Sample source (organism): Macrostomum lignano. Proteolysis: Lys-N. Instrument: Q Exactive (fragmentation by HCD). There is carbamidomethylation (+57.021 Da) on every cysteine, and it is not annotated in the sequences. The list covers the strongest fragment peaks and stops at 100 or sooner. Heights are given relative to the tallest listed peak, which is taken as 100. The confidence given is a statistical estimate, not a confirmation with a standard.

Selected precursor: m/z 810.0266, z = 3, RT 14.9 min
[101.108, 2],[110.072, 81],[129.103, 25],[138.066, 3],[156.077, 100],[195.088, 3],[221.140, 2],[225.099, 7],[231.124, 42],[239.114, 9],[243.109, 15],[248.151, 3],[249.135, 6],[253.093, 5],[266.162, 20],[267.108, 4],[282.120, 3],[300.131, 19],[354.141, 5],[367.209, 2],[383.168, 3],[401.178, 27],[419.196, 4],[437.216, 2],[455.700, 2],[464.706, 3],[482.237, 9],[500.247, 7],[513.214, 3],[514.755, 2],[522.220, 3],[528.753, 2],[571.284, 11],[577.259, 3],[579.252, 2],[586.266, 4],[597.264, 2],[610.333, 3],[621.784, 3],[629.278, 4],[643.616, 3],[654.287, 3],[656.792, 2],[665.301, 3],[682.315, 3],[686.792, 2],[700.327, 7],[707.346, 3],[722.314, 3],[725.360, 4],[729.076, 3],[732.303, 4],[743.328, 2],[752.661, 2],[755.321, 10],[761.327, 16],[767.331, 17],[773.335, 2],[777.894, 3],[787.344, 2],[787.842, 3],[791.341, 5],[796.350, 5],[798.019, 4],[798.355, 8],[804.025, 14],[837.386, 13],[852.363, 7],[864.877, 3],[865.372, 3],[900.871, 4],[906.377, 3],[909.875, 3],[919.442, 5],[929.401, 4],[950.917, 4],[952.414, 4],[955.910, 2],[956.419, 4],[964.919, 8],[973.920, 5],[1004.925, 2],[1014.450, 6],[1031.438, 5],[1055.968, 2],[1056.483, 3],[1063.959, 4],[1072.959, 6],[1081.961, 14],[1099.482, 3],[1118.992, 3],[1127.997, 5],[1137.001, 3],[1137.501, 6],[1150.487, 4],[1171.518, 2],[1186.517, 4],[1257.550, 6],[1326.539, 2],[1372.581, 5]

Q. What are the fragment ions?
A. 156.077: y1 +H, 243.109: y2 +S, 300.131: y3 +G, 401.178: y4 +T, 500.247: y5 +V, 571.284: y6 +A, 700.327: y7 +E, 837.386: y8 +H, 419.196: y8²⁺, 952.414: y9 +D, 1099.482: y10 +F, 1186.517: y11 +S, 1257.550: y12 +A, 629.278: y12²⁺, 1372.581: y13 +D, 686.792: y13²⁺, 755.321: y14²⁺ +H, 852.363: y16²⁺ +GH, 909.875: y17²⁺ +D, 973.920: y18²⁺ +K, 1031.438: y19²⁺ +D, 1081.961: y20²⁺ +T, 1150.487: y21²⁺ +H, 767.331: y21³⁺, 266.162: b2 +KH, 367.209: b3 +T, 482.237: b4 +D, 610.333: b5 +K, 725.360: b6 +D, 919.442: b8 +GH, 528.753: b9²⁺ +H, 1171.518: b10 +D, 586.266: b10²⁺, 621.784: b11²⁺ +A, 665.301: b12²⁺ +S, 796.350: b14²⁺ +FD, 864.877: b15²⁺ +H, 929.401: b16²⁺ +E, 964.919: b17²⁺ +A, 1014.450: b18²⁺ +V, 1137.001: b21²⁺ +TGS, 138.066: y1-H2O, 225.099: y2-H2O, 282.120: y3-H2O, 383.168: y4-H2O, 682.315: y7-H2O, 900.871: y17-H2O²⁺, 1072.959: y20-H2O²⁺, 248.151: b2-H2O, 249.135: b2-NH3, 707.346: b6-H2O, 577.259: b10-H2O²⁺, 656.792: b12-NH3²⁺, 787.344: b14-H2O²⁺, 787.842: b14-NH3²⁺, 955.910: b17-H2O²⁺, 1055.968: b19-H2O²⁺, 1127.997: b21-H2O²⁺, 101.108: a1, 804.025: prec-H2O³⁺, 195.088: internal GH, 239.114: internal HT, 253.093: internal HD, 267.108: internal HE, 354.141: internal HTD, 437.216: internal HEAV, 110.072: immonium H, 865.372: b15²⁺ 13C, 956.419: b17-H2O²⁺ 13C, 1137.501: b21²⁺ 13C

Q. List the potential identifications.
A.
* KHTDKDGHHDASFDHEAVTGSH, high